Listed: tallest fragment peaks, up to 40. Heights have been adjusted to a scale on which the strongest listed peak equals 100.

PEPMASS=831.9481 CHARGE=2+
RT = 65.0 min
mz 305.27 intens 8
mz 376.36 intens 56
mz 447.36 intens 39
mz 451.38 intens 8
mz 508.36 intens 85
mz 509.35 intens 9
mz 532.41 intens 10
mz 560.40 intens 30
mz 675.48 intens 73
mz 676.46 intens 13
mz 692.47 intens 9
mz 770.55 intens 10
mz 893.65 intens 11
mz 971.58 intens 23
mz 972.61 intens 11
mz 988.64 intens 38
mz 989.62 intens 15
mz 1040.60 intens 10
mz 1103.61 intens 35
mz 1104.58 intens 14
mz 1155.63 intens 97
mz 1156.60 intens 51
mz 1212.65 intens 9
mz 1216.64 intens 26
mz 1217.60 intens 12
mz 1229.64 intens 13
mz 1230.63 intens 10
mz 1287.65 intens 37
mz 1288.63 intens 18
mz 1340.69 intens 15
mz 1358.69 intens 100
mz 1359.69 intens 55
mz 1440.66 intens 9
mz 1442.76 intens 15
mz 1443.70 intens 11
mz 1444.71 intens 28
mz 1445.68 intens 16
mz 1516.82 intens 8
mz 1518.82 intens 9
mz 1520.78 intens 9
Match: (itraq8)-AAIDW(diox)FDGK(itraq8) [very likely, 90%]
Modified residues: an iTRAQ 8-plex tag on the N-terminus, dioxidation on W5 and an iTRAQ 8-plex tag on K9
Mass error: -3.5 ppm
Explained intensity: 70%
Bonds covered: 8 of 8
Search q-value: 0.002
Measured neutral mass: 1661.882 Da
Ions assigned:
b7	1155.63
y2	508.36
b4	675.48
b1	376.36
b7 13C	1156.60
b2	447.36
y5	988.64
y8	1287.65
y6	1103.61
b3	560.40
y7	1216.64
y5-NH3	971.58
y8 13C	1288.63
y5 13C	989.62
y6 13C	1104.58
b4 13C	676.46
y7 13C	1217.60
b5	893.65
y5-NH3 13C	972.61
a3	532.41
b6	1040.60
y4	770.55
y2 13C	509.35
b8	1212.65
y1	451.38

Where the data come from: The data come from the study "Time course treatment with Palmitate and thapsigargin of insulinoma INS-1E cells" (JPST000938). organism=Rattus rattus. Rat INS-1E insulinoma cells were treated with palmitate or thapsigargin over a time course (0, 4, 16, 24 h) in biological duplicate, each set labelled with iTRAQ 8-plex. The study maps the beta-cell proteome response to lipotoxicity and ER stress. Digest: trypsin. Fragment spectra were generated by CID and measured on LTQ Orbitrap Velos. Expect fragment mass errors of up to 0.5 m/z.